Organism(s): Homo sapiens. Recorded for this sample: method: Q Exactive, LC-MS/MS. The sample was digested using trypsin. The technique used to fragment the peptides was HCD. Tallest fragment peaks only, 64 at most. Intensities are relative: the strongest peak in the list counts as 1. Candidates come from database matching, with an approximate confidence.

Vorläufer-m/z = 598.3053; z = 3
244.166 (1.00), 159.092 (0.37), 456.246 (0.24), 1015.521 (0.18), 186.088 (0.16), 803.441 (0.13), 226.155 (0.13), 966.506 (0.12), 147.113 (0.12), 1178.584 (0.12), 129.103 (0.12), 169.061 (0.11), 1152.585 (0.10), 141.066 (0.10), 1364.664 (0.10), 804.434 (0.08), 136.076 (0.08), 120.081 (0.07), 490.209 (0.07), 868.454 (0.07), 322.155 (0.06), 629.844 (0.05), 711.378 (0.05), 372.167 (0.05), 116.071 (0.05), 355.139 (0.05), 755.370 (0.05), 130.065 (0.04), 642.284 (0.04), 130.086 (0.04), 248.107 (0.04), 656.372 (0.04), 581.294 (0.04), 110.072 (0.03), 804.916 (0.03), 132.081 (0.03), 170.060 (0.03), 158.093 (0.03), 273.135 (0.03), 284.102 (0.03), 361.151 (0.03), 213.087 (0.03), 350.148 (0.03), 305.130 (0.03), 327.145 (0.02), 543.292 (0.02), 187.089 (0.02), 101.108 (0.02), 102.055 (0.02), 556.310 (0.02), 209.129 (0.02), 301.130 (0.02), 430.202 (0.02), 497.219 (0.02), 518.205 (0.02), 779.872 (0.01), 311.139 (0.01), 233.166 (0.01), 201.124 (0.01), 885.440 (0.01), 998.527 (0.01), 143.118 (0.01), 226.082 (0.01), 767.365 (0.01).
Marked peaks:
101.108 imm. K
120.081 imm. F
129.103 y1-H2O
130.086 y1-NH3
136.076 imm. Y
147.113 y1
158.093 a2
159.092 imm. W
169.061 b2-NH3
186.088 b2
187.089 b2 isotope
213.087 internal DP
226.155 y2-H2O
244.166 y2
273.135 internal NW-CO
301.130 internal NW
311.139 internal YF
322.155 internal WY-CO
350.148 internal WY
355.139 b3-NH3
372.167 b3
430.202 internal ARSD
456.246 y4
497.219 internal WYF
518.205 b4-NH3
556.310 y10 2+
629.844 y11 2+
711.378 y12 2+
885.440 y8
998.527 y9
Best match: ANWYFLLARSDPDPK
Match probability: 99%
Modified residues: none; Molecular formula: C84H121N21O23; Precursor mass error: -0.2 ppm; Bond coverage: 9 of 14; Protein match: Medium-chain specific acyl-CoA dehydrogenase, mitochondrial (ACADM, P11310); Taxon: Homo sapiens; Observed mass: 1791.894 Da; Order not shown by the fragments: A1-N2, A8-D11, P12-D13